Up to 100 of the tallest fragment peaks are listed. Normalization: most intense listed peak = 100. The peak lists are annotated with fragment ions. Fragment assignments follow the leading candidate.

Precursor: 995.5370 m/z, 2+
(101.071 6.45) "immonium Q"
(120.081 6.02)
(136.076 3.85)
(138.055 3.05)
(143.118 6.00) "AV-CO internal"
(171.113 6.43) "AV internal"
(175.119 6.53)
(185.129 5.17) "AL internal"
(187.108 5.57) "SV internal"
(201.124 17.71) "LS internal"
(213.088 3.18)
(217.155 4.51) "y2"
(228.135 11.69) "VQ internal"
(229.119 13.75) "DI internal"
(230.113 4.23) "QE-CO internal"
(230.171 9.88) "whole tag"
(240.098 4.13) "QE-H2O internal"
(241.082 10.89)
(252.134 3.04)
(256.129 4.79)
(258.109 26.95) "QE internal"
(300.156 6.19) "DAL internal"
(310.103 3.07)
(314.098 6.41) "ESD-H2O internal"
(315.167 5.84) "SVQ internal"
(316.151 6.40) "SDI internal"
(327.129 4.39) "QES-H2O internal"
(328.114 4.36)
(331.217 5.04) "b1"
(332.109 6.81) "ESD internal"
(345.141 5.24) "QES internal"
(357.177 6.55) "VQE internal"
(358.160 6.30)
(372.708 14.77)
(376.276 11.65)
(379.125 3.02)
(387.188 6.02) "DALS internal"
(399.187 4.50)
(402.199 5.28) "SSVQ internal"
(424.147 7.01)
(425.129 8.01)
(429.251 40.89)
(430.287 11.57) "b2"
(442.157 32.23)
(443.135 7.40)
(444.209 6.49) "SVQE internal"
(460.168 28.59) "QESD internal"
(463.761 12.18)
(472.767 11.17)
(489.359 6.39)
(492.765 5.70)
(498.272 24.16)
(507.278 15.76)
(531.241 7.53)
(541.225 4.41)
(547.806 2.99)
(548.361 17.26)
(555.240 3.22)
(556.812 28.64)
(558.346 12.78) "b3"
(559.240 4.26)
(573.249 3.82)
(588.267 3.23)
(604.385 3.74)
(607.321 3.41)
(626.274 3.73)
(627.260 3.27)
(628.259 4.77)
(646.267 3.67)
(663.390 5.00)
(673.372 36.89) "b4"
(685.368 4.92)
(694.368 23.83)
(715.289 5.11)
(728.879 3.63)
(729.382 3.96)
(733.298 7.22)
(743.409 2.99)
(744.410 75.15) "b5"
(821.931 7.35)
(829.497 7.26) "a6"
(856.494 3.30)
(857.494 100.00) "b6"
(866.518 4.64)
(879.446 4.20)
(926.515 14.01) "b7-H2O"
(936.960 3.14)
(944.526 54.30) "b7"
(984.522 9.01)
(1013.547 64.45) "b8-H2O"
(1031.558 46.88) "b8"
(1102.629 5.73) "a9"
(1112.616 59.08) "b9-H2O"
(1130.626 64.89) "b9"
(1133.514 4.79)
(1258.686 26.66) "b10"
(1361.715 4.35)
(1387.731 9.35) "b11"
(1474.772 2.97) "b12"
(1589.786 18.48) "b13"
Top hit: [+229.1629]-TVQDALSSVQESDIAVV
ID confidence: 99%
Mods: a TMT 6/10/11-plex tag on the N-terminus | Formula: C82[13C]4H145N20[15N]O32 | Mass error: +6.3 ppm | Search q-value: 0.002 | Protein: Apolipoprotein C-III (Apoc3, P33622) | Neutral mass: 1989.059 Da | Termini: one end was not made by the enzyme | Order not shown by the fragments: I14-A15

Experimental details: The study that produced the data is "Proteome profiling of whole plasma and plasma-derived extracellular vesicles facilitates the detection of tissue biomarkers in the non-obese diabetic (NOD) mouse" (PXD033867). The sample under study is from Mus musculus. Plasma depleted of albumin, transferrin and IgG, TMT 10-plex labelled, peptides fractionated by HiRIEF (IPG 3-10), then LC-MS/MS on Q Exactive HF. Conditions of this sample: strain: NOD; fraction: HiRIEF fraction 01. Proteins were cut into peptides with trypsin. The fragmentation method was HCD, and the measurements were made on Q Exactive HF.